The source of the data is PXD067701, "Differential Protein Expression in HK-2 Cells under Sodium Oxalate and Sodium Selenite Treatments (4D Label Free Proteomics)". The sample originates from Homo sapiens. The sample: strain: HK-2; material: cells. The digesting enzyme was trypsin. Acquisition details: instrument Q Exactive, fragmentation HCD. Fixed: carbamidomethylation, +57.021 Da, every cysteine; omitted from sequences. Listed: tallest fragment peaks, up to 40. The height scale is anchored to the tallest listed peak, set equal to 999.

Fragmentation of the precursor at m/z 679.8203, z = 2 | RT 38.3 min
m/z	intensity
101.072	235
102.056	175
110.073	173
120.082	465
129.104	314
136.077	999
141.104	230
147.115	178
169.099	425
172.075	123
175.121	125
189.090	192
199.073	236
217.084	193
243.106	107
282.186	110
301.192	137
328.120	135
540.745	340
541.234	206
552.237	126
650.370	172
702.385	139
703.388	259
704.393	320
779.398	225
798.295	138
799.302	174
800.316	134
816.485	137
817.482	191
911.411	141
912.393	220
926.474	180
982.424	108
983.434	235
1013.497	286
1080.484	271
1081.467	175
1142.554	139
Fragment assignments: y1 +K = 147.115, y3 +GP = 301.192, y6 +TTF = 650.370, y7 +E = 779.398, y8 +F = 926.474, y9 +S = 1013.497, y10 +E = 1142.554, b2 +DT = 217.084, y1-H2O = 129.104, b2-H2O = 199.073, b3-H2O = 328.120, a2 = 189.090, immonium E = 102.056, immonium F = 120.082
Match: DTESFETTFGPK - 0.99
Mods: none
Chemical formula: C60H87N13O23
Calculated monoisotopic mass: 1357.6038 Da
Mass error: +16.4 ppm
Explained intensity: 34%
Bonds covered: 7 of 11
Species: Homo sapiens
Precursor neutral mass: 1357.626 Da